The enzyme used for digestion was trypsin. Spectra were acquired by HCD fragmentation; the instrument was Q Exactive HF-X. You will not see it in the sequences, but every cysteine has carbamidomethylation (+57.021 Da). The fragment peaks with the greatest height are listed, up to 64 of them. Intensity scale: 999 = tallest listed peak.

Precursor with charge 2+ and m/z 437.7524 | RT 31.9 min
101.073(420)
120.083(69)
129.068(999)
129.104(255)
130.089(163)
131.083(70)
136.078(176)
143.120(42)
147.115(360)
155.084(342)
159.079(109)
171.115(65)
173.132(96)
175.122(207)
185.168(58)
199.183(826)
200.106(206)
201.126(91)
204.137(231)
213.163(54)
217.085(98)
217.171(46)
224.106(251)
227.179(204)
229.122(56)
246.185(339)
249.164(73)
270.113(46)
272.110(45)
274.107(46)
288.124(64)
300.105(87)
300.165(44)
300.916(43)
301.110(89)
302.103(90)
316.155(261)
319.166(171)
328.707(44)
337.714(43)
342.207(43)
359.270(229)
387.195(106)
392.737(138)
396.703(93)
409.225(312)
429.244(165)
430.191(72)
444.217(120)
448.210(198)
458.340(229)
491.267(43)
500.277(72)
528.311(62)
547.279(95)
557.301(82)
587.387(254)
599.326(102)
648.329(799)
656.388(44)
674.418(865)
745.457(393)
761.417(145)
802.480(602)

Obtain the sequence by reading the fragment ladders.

Converting the precursor at m/z 437.7524 (2+) to neutral mass gives 873.490 Da.

y series, C-terminal residue first, counted from water plus a proton (19.018):
y1 147.115: +128.097 = K
y2 204.137: +57.022 = G
y3 319.166: +115.029 = tentatively D
y4 448.210: +129.044 = E
y5 547.279: +99.069 = V
y6 648.329: +101.050 = T
y7 761.417: +113.088 = L/I
Final y -> MH+: 113.08 = L/I

These singly charged ions give only part of the sequence: LLTVE<115.029>GK. Each L may be isoleucine.

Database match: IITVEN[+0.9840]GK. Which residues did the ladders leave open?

115.029: N[+0.9840], 115.027 by calculation
The peptide's calculated mass is 873.481 Da.

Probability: 99%
Fragment matches:
129.104 → y(1)-H2O
130.089 → y(1)-NH3
147.115 → y(1)
199.183 → a(2)
204.137 → y(2)
227.179 → b(2)
302.103 → int(EN[+0.9840]G)
316.155 → y(6)-NH3(2+)
319.166 → y(3)
429.244 → p-NH3(2+)
448.210 → y(4)
547.279 → y(5)
648.329 → y(6)
761.417 → y(7)